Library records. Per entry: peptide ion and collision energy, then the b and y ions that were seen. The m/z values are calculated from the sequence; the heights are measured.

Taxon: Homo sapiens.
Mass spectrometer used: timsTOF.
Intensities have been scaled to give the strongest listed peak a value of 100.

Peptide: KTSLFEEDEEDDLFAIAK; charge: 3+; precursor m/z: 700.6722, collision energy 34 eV
549.340	100	y5+
577.334	60	b5+
706.377	78	b6+
892.477	77	y8+
950.447	95	b8+
1021.520	30	y9+
1079.489	64	b9+

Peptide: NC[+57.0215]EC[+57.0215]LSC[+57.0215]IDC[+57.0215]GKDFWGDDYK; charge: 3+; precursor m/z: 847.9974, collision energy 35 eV
275.081	31	b2+
310.176	40	y2+
404.123	42	b3+
540.230	29	y4+
564.154	21	b4+
597.251	43	y5+
677.238	46	b5+
695.790	30	y11++
753.304	36	y12++
764.270	25	b6+
783.331	40	y6+
809.846	40	y13++
880.331	12	b14++
889.861	27	y14++
924.301	34	b7+
930.399	38	y7+
933.377	100	y15++
989.919	38	y16++
1037.385	22	b8+
1045.426	23	y8+
1069.934	44	y17++
1116.908	25	b18++
1134.456	41	y18++
1497.559	49	b12+

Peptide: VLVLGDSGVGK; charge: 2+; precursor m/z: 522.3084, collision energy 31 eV
303.203	96	y3+
312.228	96	b3+
360.224	74	y4+
447.256	81	y5+
562.283	73	y6+
619.305	72	y7+
732.389	60	y8+
831.457	72	y9+
944.541	100	y10+

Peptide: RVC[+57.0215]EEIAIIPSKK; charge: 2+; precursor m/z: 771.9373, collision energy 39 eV
275.208	37	y2+
362.240	37	y3+
459.293	80	y4+
572.377	35	y5+
674.293	32	b5+
787.377	19	b6+
858.414	100	b7+
971.498	35	b8+
1084.582	56	b9+
1268.667	40	b11+

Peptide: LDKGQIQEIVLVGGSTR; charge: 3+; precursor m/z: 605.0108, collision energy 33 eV
477.242	100	y5+
542.293	40	b5+
562.819	19	b10++
576.310	50	y6+
655.377	28	b6+
689.394	35	y7+
783.436	10	b7+
788.462	14	y8+
850.471	20	y16++
901.547	12	y9+
912.479	23	b8+
1025.563	10	b9+
1030.589	16	y10+
1124.631	12	b10+

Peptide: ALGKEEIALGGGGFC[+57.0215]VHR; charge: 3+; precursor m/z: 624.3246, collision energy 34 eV
312.178	50	y2+
406.729	44	b8++
411.246	23	y3+
445.208	93	y8++
473.719	53	y9++
499.287	48	b5+
565.780	81	y11++
571.277	56	y4+
628.330	66	b6+
718.345	95	y5+
741.414	100	b7+
775.367	40	y6+
812.451	55	b8+
832.388	35	y7+
843.923	50	y16++
889.410	40	y8+
900.465	35	y17++
946.431	63	y9+
1059.515	33	y10+

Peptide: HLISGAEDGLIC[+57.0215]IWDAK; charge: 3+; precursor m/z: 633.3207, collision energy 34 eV
333.177	7	y3+
364.234	25	b3+
396.689	41	y6++
451.266	22	b4+
453.231	33	y7++
508.288	13	b5+
519.256	33	y4+
579.325	22	b6+
632.340	21	y5+
708.367	21	b7+
792.371	100	y6+
823.394	18	b8+
876.425	10	b16++
880.416	47	b9+
905.455	19	y7+
993.500	27	b10+
1018.539	24	y8+
1075.560	17	y9+
1106.584	15	b11+

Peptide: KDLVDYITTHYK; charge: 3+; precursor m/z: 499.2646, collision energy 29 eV
244.129	38	b2+
310.176	33	y2+
357.213	33	b3+
447.235	47	y3+
456.282	14	b4+
463.243	35	y7++
520.756	40	y8++
548.283	29	y4+
570.290	38	y9++
571.309	94	b5+
649.330	100	y5+
734.372	38	b6+
762.414	37	y6+
847.456	32	b7+
1040.505	39	y8+